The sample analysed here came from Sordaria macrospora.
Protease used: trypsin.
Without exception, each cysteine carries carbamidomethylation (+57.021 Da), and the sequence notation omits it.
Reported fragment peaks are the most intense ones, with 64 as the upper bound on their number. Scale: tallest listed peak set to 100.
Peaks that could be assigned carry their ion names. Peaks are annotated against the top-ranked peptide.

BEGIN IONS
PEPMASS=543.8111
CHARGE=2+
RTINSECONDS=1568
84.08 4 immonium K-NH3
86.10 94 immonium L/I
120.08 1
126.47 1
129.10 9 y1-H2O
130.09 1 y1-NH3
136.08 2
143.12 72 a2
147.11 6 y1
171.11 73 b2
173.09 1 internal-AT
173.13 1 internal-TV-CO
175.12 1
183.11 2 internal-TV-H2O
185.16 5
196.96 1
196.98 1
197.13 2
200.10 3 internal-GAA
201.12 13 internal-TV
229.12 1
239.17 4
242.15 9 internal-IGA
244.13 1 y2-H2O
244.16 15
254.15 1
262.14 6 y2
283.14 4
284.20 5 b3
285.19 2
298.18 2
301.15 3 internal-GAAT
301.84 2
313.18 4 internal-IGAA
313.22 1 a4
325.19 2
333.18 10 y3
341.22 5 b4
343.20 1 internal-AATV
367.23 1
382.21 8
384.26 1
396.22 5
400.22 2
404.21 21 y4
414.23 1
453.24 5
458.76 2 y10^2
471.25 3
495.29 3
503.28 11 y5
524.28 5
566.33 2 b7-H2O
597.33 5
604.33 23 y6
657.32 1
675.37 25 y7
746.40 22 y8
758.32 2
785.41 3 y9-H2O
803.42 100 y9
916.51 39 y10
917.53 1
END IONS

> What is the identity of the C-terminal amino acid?
Lysine [K].

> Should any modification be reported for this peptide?
No, none to report.

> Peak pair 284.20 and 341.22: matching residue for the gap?
The spacing of 57.02 matches glycine (G), whose residue mass is 57.02.

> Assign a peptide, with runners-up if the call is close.
AVIGAATVAADK [0.99]

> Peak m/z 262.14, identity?
m/z 262.14 = y2; the last 2 residues (DK), charge 1+.